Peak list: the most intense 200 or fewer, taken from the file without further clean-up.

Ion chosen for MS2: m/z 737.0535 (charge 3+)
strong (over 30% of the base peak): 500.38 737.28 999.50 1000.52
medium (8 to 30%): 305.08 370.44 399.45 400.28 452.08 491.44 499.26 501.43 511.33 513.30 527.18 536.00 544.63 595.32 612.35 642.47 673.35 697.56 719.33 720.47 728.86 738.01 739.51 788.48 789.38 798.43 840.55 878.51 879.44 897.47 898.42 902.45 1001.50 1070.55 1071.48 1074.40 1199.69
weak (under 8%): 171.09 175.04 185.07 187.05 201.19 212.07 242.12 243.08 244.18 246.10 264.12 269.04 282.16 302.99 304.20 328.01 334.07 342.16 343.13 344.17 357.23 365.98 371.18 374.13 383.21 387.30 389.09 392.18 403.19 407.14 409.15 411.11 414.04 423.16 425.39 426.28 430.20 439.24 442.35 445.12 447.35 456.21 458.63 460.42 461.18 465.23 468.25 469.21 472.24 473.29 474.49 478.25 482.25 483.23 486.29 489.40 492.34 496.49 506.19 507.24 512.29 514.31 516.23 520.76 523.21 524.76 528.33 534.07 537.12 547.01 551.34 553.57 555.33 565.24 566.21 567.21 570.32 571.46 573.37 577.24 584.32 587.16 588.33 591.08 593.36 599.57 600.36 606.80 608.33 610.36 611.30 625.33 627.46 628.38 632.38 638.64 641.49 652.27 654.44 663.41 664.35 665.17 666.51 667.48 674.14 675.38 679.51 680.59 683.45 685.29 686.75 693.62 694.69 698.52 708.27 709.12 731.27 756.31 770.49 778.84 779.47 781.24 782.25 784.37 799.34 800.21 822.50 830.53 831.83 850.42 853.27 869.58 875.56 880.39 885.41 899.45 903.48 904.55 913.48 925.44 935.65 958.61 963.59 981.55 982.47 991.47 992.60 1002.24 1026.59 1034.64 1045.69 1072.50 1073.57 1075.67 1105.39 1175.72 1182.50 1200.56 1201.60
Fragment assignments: 175.04 -> y(1)+ +R; 246.10 -> y(2)+ +A; 473.29 -> y(4)+ +NL; 673.35 -> y(6)+ +EA; 788.48 -> y(7)+ +D; 902.45 -> y(8)+ +N; 999.50 -> y(9)+ +P; 500.38 -> y(9)++; 1070.55 -> y(10)+ +A; 536.00 -> y(10)++; 1199.69 -> y(11)+ +E; 400.28 -> b(4)+; 513.30 -> b(5)+ +L; 612.35 -> b(6)+ +V; 683.45 -> b(7)+ +A; 798.43 -> b(8)+ +D; 897.47 -> b(9)+ +V; 885.41 -> y(8)-NH3+; 595.32 -> b(6)-NH3+; 514.31 -> b(5)+ iso1; 903.48 -> y(8)+ iso1; 1000.52 -> y(9)+ iso1; 1071.48 -> y(10)+ iso1; 1200.56 -> y(11)+ iso1
Proposed sequence: ITANLVADVLEAPNDEANLAR
Conf.: 99%
Modifications: none
Molecular formula: C94H157N27O34
Calculated mass: 2208.1386 Da
Intensity explained: 26%
Backbone bonds with an ion: 15 of 20
Precursor neutral mass: 2208.139 Da
Residues whose order the peaks leave open: I1-N4, E16-A17, N18-L19

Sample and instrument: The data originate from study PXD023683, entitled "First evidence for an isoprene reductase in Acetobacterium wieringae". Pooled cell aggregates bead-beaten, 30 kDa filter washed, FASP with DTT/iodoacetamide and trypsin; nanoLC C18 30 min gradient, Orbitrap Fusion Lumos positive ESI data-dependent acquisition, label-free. Sample details: organism: enrichment culture (Acetobacterium wieringae and Comamonas sp.); material: cells; medium: H2/bicarbonate minimal medium; treatment: no isoprene; time: 10 days. Digestion: trypsin. Which instrument and fragmentation? Orbitrap Fusion Lumos and HCD. The fragment scans are low resolution (about ±0.5 m/z).